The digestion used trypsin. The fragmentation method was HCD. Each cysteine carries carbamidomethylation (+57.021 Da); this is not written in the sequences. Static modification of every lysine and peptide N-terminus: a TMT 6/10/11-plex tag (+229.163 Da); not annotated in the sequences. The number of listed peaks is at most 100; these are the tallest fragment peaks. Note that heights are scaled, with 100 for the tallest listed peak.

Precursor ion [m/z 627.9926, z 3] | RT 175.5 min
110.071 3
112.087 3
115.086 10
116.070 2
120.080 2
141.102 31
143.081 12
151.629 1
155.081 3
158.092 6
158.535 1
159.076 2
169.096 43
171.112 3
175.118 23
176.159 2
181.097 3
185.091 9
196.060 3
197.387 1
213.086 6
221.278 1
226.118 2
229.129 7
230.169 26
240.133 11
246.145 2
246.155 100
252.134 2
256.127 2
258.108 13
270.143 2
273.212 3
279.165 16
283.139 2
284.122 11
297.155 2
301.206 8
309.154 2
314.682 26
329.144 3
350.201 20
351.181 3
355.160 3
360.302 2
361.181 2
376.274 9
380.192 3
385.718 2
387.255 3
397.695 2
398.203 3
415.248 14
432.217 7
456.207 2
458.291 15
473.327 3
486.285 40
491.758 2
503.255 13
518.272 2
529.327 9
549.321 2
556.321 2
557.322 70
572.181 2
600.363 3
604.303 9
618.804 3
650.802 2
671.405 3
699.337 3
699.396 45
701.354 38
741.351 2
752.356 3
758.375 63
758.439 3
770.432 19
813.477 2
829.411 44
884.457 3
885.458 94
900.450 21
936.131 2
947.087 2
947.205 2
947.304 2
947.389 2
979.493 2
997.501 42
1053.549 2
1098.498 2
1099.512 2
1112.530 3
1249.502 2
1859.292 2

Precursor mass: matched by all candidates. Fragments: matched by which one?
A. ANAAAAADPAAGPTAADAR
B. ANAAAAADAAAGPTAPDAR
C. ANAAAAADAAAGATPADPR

A, i.e. ANAAAAADPAAGPTAADAR. Match counts for b and y ions: 23 for A, 13 for B and 10 for C.

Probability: 0.99
Peak labels: 175.118 is y1, 246.155 is y2, 361.181 is y3, 181.097 is y3²⁺, 432.217 is y4, 503.255 is y5, 252.134 is y5²⁺, 604.303 is y6, 701.354 is y7, 351.181 is y7²⁺, 758.375 is y8, 829.411 is y9, 900.450 is y10, 997.501 is y11, 1112.530 is y12, 301.206 is b1, 415.248 is b2, 486.285 is b3, 557.322 is b4, 699.396 is b6, 770.432 is b7, 885.458 is b8, 1053.549 is b10, 158.092 is y1-NH3, 229.129 is y2-NH3, 741.351 is y8-NH3, 979.493 is y11-H2O, 618.804 is y14-H2O²⁺, 273.212 is a1, 387.255 is a2, 458.291 is a3, 529.327 is a4, 671.405 is a6, 115.086 is internal-AA-CO, 141.102 is internal-PA-CO, 143.081 is internal-AA, 155.081 is internal-GP, 169.096 is internal-PA, 185.091 is internal-DP-CO, 213.086 is internal-DP, 226.118 is internal-AGP, 240.133 is internal-PAA, 256.127 is internal-GPT, 258.108 is internal-AAD, 270.143 is internal-PTA, 284.122 is internal-ADP, 297.155 is internal-PAAG, 329.144 is internal-AAAD, 355.160 is internal-AADP, 456.207 is internal-PTAAD, 112.087 is imm(R-NH3), 230.169 is intact tag